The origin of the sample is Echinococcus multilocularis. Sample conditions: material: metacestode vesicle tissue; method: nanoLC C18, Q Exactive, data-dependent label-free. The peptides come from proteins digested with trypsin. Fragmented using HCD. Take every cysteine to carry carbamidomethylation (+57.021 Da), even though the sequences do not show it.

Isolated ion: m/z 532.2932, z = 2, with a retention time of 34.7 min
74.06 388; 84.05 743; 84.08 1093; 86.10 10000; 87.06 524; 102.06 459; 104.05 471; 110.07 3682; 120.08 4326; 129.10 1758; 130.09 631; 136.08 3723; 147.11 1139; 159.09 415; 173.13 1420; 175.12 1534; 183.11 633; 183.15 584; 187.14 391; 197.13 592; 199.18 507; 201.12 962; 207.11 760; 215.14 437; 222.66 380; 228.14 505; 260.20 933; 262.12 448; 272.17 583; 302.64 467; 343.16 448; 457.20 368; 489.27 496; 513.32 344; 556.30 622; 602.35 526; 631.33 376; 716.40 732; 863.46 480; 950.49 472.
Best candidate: LSFNLNDIK 0.99
PTMs: none
Monoisotopic mass: 1062.5710 Da
Precursor mass error: +0.8 ppm
Matched intensity: 61%
Bonds covered: 7 of 8
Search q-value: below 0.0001
Neutral mass: 1062.572 Da
Residues the ladder does not order: N6-D7
Peak annotations:
immonium K-17: 84.08
immonium L/I: 86.10
immonium N: 87.06
immonium F: 120.08
y1-18: 129.10
y1-17: 130.09
y1: 147.11
a2: 173.13
b2-18: 183.11
b2: 201.12
internal-NL: 228.14
y2: 260.20
internal-FN: 262.12
internal-LND: 343.16
y4: 489.27
y5: 602.35
y6: 716.40
y7: 863.46
y8: 950.49